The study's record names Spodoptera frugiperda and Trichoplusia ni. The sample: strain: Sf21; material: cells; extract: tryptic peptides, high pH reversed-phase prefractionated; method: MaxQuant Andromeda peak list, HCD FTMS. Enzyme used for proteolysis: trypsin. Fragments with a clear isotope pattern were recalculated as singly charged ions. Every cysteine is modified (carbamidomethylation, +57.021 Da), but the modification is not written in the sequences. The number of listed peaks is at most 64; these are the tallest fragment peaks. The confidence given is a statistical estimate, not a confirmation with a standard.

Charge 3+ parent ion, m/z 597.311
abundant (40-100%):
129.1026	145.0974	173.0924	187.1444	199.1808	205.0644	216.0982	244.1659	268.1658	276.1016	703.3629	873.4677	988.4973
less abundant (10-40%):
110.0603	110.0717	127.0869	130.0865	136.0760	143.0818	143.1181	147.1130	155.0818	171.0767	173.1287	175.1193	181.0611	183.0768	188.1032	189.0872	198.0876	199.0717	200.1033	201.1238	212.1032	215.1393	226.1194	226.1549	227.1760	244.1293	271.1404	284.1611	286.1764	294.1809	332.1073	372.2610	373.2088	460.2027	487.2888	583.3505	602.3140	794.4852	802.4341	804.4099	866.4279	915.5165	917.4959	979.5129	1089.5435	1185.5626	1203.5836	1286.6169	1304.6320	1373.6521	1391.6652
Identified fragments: {"y1 +K": 147.1130, "y2 +P": 244.1659, "y3 +K": 372.2610, "y4 +D": 487.2888, "y5 +D": 602.3140, "y6 +T": 703.3629, "y8 +GI": 873.4677, "y9 +N(+0.98)": 988.4973, "y10 +T": 1089.5435, "y11 +N": 1203.5836, "y12 +T": 1304.6320, "y13 +S": 1391.6652, "b2 +AT": 173.0924, "b3 +I": 286.1764, "b8": 802.4341, "y1-H2O": 129.1026, "y1-NH3": 130.0865, "y2-H2O": 226.1549, "y13-H2O": 1373.6521, "b2-H2O": 155.0818, "b3-H2O": 268.1658, "b13-NH3": 1286.6169, "a2": 145.0974, "internal-ST-H2O": 171.0767, "internal-LS-CO": 173.1287, "internal-TI-CO": 187.1444, "internal-TN-CO": 188.1032, "internal-ST": 189.0872, "internal-TN-H2O": 198.0876, "internal-IL-CO": 199.1808, "internal-LS": 201.1238, "internal-TI": 215.1393, "internal-TN": 216.0982, "internal-IL": 227.1760, "internal-DK": 244.1293, "internal-TDD": 332.1073, "internal-TDDK": 460.2027}
Proposed peptides: {"ATILSTNTN(+0.98)GITDDKPK": 0.99}
Monoisotopic mass: 1788.9105 Da
Share of listed intensity explained: 70%
Bond coverage: 14 of 16
Protein's organism: Spodoptera frugiperda
Observed mass: 1788.911 Da
Stretches of unproven order: A1-T2, G10-I11